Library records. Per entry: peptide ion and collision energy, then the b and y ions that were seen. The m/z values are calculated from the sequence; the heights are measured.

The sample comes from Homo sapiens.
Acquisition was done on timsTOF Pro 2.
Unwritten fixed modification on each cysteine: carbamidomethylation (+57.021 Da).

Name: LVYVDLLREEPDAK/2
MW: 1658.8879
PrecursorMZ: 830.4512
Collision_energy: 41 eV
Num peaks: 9
218.15 94 y2
376.22 100 b3
430.23 81 y4
559.27 69 y5
590.32 41 b5
688.31 53 y6
844.42 91 y7
1185.61 91 y10
1442.75 31 b12

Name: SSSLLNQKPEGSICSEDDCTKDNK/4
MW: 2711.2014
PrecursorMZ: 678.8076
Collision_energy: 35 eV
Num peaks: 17
261.16 100 y2
262.10 38 b3
375.19 32 b4
376.18 31 y3
542.79 46 b10 2+
602.31 12 b6
606.25 63 y10 2+
686.26 74 y11 2+
751.37 32 b14 2+
765.36 34 y6
879.35 45 y15 2+
880.38 31 y7
927.88 45 y16 2+
995.41 27 y8
1104.97 41 b20 2+
1124.45 27 y9
1211.48 24 y10

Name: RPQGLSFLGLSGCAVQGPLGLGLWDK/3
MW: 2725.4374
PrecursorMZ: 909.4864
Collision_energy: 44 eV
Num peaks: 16
450.26 81 b8 2+
552.33 74 b5
607.34 90 b12 2+
757.40 55 y14 2+
772.41 32 b15 2+
788.43 52 y7
829.42 5 y16 2+
836.44 66 b16 2+
864.95 100 b17 2+
899.51 45 b8
901.51 12 y8
956.53 60 b9
1055.59 89 y10
1069.62 31 b10
1233.16 61 b24 2+
1282.72 75 y12

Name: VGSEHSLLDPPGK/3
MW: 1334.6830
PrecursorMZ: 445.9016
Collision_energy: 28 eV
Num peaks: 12
244.13 91 b3
301.19 100 y3
373.17 68 b4
398.24 92 y4
595.30 100 b12 2+
618.81 83 y12 2+
626.35 60 y6
710.35 71 b7
739.43 91 y7
826.47 55 y8
938.46 39 b9
1092.57 37 y10

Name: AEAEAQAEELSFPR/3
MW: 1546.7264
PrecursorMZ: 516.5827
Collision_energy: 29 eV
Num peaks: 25
201.09 5 b2
210.12 5 y3 2+
272.12 13 b3
272.17 13 y2
310.18 2 y5 2+
401.17 14 b4
419.24 25 y3
439.22 2 y7 2+
472.20 28 b5
506.27 100 y4
538.77 2 y9 2+
574.29 6 y10 2+
600.26 22 b6
619.36 48 y5
638.81 2 y11 2+
671.30 16 b7
748.40 51 y6
800.34 9 b8
877.44 16 y7
929.38 6 b9
948.48 11 y8
1042.47 1 b10
1076.54 2 y9
1129.50 2 b11
1147.57 3 y10

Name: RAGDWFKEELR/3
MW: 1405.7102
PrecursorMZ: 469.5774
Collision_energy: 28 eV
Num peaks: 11
288.20 53 y2
337.70 62 y5 2+
400.19 30 b4
417.25 81 y3
504.27 68 y7 2+
546.29 100 y4
586.27 39 b5
590.29 54 y9 2+
674.38 53 y5
733.34 44 b6
821.45 50 y6